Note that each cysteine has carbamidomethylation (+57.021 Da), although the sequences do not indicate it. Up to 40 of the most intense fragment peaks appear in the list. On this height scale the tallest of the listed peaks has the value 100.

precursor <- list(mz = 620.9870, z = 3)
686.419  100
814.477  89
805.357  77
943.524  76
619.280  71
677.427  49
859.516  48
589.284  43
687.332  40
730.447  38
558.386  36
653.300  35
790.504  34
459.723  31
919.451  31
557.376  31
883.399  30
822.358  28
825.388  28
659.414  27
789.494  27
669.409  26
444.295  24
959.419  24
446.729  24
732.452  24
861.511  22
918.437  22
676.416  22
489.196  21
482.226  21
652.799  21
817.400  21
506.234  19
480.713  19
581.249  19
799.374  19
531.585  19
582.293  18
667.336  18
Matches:
1. HHLACWLEQEIGVIR [confident, 99%]
Modifications: only the fixed ones | Molecular formula: C83H129N25O22S | Error: -3.9 ppm | Explained intensity: 39% | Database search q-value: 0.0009 | Measured neutral mass: 1859.939 Da | Order taken from the database: H1-C5, G12-R15
Ion assignments: y4 = 444.295; b7^2 = 459.723; y5 = 557.376; b5 = 619.280; b10^2 = 652.799; y6 = 686.419; b6 = 805.357; y7 = 814.477; b7 = 918.437; y8 = 943.524
Further peaks fit a co-eluting peptide: LIVHNVLPIQAATNILK/3 at m/z 619.72, with y6 = 659.414; b6 = 676.416; y7 = 730.447; b7 = 789.494

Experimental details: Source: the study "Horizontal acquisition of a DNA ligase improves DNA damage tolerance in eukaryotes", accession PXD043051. The sample was prepared from Adineta vaga. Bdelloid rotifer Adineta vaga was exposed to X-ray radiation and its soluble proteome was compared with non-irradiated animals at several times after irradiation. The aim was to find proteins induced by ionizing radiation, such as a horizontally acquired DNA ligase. Experimental condition: material: whole animal soluble protein extract. The protease here was trypsin. Note that the instrument was timsTOF Pro.